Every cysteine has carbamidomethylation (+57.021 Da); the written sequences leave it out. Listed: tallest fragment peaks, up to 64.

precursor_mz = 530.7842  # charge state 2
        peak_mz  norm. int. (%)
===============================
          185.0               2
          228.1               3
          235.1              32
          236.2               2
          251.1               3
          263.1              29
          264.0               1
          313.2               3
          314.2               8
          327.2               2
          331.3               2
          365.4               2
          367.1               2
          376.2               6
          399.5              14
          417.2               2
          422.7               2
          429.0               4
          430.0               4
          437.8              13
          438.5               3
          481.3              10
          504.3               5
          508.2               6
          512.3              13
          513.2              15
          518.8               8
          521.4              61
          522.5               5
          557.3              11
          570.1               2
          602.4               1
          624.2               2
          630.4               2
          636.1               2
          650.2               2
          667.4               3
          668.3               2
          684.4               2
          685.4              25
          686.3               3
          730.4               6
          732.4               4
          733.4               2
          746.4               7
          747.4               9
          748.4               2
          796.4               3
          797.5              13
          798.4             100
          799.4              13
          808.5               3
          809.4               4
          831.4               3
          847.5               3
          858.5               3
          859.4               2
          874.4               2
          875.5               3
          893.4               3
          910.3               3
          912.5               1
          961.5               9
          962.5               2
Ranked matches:
* VYLQNEYK(+4.03)	99%
Mods: a SILAC label on K8 | Precursor mass error: -0.0 ppm | Matched intensity: 65% | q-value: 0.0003 | Source protein: Leucine-rich PPR motif-containing protein, mitochondrial (LRPPRC, P42704) | Neutral mass: 1059.554 Da | Order not shown by the fragments: N5-E6
Matched peaks: a(2) = 235.1, b(2) = 263.1, y(2) = 314.2, b(3) = 376.2, y(7)^2 = 481.3, b(4) = 504.3, precursor-18^2 = 521.4, y(4) = 557.3, y(5)-18 = 667.4, y(5) = 685.4, y(5) 13C = 686.3, b(6)-17 = 730.4, b(6) = 747.4, b(6) 13C = 748.4, y(6) = 798.4, y(6) 13C = 799.4, b(7)-17 = 893.4, b(7) = 910.3, y(7) = 961.5, y(7) 13C = 962.5

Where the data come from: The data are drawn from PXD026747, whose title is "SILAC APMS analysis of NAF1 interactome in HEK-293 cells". Sample organism: Homo sapiens. Sample details: strain: Flp-In T-REx 293; material: cells; time: 3 h induction. Enzymatic digestion was performed using trypsin. Instrument of acquisition: LTQ Orbitrap Elite. Fragment masses are of low resolution, good to about 0.5 m/z.